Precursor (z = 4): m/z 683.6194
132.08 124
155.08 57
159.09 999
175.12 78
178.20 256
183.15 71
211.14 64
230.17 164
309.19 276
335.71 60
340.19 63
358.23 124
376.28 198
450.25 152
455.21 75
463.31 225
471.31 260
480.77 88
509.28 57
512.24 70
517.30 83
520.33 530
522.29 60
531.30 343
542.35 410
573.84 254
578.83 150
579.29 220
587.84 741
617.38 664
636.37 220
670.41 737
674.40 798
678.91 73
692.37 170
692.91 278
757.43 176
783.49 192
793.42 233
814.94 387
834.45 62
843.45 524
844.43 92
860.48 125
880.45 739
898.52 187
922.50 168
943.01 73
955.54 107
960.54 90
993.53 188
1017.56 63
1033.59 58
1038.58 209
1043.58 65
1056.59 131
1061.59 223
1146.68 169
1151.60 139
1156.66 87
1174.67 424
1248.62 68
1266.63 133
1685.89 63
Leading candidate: (tmt)-DK(tmt)EETLPLEDGWWGPGSK(tmt) [99%]
Elemental formula: C116[13C]12H194N25[15N]3O37; Monoisotopic mass: 2730.4473 Da; Precursor error: +0.4 ppm; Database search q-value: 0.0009; Source protein: Epoxide hydrolase 1 (Ephx1, Q9D379); Position in protein: 22-39; Measured neutral mass: 2730.448 Da
Identified fragments:
376.28 y(1)
463.31 y(2)
520.33 y(3)
617.38 y(4)
309.19 y(4)++
674.40 y(5)
860.48 y(6)
960.54 b(4)
480.77 b(4)++
1061.59 b(5)
531.30 b(5)++
1174.67 b(6)
587.84 b(6)++
636.37 b(7)++
692.91 b(8)++
757.43 b(9)++
814.94 b(10)++
1685.89 b(11)
843.45 b(11)++
1043.58 b(5)-H2O
522.29 b(5)-H2O++
1156.66 b(6)-H2O
578.83 b(6)-H2O++
834.45 b(11)-H2O++
1033.59 a(5)
1146.68 a(6)
155.08 int(GP)
183.15 int(LP-CO)
211.14 int(LP)
340.19 int(PLE)
455.21 int(PLED)
512.24 int(PLEDG)
159.09 imm W
230.17 intact tag

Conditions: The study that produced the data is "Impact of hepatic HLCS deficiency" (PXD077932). The sample analysed here came from Mus musculus. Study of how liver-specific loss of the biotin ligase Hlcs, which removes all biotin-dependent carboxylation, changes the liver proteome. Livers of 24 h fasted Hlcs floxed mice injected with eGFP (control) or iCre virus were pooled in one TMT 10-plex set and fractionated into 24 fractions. Protein cleavage by trypsin. Instrument used: Orbitrap Fusion Lumos. Fragmentation used: HCD.